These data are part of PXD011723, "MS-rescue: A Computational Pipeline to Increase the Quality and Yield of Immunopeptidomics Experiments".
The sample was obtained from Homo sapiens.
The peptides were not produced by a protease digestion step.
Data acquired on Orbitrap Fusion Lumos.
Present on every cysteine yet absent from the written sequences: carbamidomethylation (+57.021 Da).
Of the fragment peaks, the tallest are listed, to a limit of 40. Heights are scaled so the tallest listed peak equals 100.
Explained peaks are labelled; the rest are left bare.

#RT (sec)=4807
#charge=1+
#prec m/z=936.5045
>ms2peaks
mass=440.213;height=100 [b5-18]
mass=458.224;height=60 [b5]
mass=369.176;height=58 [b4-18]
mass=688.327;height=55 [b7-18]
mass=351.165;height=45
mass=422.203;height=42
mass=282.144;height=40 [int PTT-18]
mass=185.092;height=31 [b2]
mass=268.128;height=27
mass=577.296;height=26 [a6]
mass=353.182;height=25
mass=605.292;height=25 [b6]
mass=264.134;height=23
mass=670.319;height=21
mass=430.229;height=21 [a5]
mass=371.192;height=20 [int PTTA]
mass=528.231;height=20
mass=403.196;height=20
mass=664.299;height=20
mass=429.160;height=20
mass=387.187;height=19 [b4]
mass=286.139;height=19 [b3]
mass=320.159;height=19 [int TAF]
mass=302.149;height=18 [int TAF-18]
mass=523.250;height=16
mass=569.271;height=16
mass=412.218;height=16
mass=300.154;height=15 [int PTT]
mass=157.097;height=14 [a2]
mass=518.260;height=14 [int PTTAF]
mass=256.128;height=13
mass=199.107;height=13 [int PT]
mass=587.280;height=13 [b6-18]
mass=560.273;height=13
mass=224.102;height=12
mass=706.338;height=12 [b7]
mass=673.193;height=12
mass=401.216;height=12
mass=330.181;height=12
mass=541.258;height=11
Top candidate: SPTTAFTVL, probability 0.99
Modified residues: none; Precursor mass error: +0.9 ppm; Protein match: SH3KBP1-binding protein 1 (SHKBP1, Q8TBC3); Residues: 540-548; Taxon: Homo sapiens; Measured neutral mass: 935.497 Da